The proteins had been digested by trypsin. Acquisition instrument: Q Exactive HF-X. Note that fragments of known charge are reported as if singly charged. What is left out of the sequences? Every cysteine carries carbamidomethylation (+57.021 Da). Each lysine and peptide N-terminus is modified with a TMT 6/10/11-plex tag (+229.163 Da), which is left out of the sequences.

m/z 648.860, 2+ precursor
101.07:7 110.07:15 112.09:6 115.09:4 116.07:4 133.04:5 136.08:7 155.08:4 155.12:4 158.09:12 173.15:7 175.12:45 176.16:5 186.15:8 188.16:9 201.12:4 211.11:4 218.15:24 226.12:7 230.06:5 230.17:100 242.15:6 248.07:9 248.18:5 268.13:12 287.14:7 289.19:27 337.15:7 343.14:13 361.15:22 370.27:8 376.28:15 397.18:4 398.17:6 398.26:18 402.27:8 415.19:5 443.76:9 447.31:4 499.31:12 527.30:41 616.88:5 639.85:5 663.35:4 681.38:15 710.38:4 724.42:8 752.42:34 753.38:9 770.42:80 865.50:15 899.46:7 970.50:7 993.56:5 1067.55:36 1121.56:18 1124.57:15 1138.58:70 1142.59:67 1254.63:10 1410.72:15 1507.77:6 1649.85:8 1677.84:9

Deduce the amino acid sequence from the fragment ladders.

The precursor m/z of 648.860 at charge 2+ translates to a neutral mass of 1295.705 Da.

The y series is read from the C-terminus and starts from water plus a proton (19.018):
y1 175.12: +156.10 = R
y? 770.42: +595.30 = a stretch of undetermined residues
y? 899.46: +129.04 = E
y? 970.50: +71.04 = A
Step from the last y ion to MH+: 326.21 = P with the terminal +229.16

b ladder, starting at 1.007 for a proton, read from the N-terminus:
b2 398.26: +397.25 = a gap, perhaps A + P, after taking off the terminal +229.16
b3 527.30: +129.04 = E
b5 681.38: +154.08 = a gap, perhaps G + P
b6 752.42: +71.04 = A
b7 865.50: +113.08 = L/I
b8 993.56: +128.06 = Q
Taking water and the last b ion from MH+ leaves 285.14 = a gap, perhaps E + R, or V + W

Given the precursor mass, the b ion at 993.56 and the y ion at 175.12 break bonds that are 129.04 apart: E

The steps fix PAE<154.08>ALQER, where a mass stands for residues that they leave open. Read L as L or I.

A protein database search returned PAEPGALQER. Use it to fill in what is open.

PG weighs 154.074, for the gap of 154.08.
Calculated mass 1295.704 Da; observed 1295.705 Da.

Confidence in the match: almost certain, 99%
Ion assignments: 101.07 [Imm-Q], 112.09 [Imm-R-NH3], 158.09 [y1-NH3], 175.12 [y1], 226.12 [internal-PGA], 230.17 [intact tag], 242.15 [internal-GAL], 287.14 [y2-NH3], 370.27 [a2], 398.26 [b2], 415.19 [y3-NH3], 499.31 [a3], 527.30 [b3], 639.85 [precursor-H2O++], 681.38 [b5], 724.42 [a6], 752.42 [b6], 753.38 [y7-NH3], 770.42 [y7], 865.50 [b7], 899.46 [y8], 970.50 [y9], 993.56 [b8]